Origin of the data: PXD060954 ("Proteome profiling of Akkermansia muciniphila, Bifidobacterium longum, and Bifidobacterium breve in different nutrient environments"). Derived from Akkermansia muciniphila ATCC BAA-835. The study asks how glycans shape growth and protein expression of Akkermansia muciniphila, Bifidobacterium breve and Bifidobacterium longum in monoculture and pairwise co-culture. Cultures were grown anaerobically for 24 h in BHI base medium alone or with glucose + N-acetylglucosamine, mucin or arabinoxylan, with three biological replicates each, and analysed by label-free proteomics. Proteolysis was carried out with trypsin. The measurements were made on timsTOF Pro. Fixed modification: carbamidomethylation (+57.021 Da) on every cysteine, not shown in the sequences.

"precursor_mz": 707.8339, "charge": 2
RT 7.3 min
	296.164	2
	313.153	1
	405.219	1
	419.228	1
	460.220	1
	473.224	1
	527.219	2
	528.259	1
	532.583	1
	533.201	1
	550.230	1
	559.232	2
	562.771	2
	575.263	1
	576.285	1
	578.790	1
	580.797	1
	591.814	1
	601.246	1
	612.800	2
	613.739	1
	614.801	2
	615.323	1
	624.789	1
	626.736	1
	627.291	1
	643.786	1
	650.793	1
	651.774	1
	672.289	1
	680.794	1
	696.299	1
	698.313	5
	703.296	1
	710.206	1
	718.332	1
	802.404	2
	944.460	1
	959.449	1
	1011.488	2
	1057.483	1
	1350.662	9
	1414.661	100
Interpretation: KNDVGYVSGM(+15.99)SNK
Chance of being right: 60%
Ions assigned:
y12^2 643.786
y10 1057.483
prec 1414.661